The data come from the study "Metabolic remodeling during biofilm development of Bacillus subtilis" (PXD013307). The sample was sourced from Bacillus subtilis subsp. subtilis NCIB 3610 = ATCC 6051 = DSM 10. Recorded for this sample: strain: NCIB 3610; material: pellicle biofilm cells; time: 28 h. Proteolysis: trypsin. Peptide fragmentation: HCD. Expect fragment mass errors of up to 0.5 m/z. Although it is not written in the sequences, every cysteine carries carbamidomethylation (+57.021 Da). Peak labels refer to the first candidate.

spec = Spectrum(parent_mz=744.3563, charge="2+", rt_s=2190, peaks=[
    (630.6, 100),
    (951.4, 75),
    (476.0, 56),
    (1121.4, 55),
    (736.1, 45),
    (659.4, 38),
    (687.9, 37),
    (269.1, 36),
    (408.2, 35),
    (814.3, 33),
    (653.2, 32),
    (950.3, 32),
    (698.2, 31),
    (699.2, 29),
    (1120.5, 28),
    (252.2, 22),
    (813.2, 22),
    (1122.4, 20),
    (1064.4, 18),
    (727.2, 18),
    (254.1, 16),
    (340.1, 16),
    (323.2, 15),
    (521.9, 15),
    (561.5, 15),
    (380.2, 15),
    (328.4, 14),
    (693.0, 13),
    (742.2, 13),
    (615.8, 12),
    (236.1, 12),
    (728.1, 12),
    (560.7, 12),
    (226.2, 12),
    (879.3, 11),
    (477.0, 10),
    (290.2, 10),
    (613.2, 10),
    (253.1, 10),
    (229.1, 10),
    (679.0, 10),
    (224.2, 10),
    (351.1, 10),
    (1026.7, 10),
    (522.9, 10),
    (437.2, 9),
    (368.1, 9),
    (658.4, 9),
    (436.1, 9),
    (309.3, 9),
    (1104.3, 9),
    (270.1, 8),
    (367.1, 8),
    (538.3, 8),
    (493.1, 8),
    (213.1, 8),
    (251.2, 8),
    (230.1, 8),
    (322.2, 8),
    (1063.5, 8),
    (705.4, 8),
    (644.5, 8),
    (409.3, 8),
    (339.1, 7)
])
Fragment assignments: 290.2 -> y2+ +DR, 437.2 -> y3+ +F, 698.2 -> y5+ +NF, 813.2 -> y6+ +D, 950.3 -> y7+ +H, 476.0 -> y7++, 1063.5 -> y8+ +I, 1120.5 -> y9+ +G, 560.7 -> y9++, 269.1 -> b3+ +NGP, 368.1 -> b4+ +V, 538.3 -> b6+ +GI, 251.2 -> b3-H2O+, 351.1 -> b4-NH3+, 340.1 -> a4+, 736.1 -> parent-NH3++
Proposed peptide: NGPVGIHDNFFDR (0.99)
PTMs: none
Formula: C66H94N20O20
Mass error: +1.8 ppm
Matched intensity: 28%
Measured neutral mass: 1486.698 Da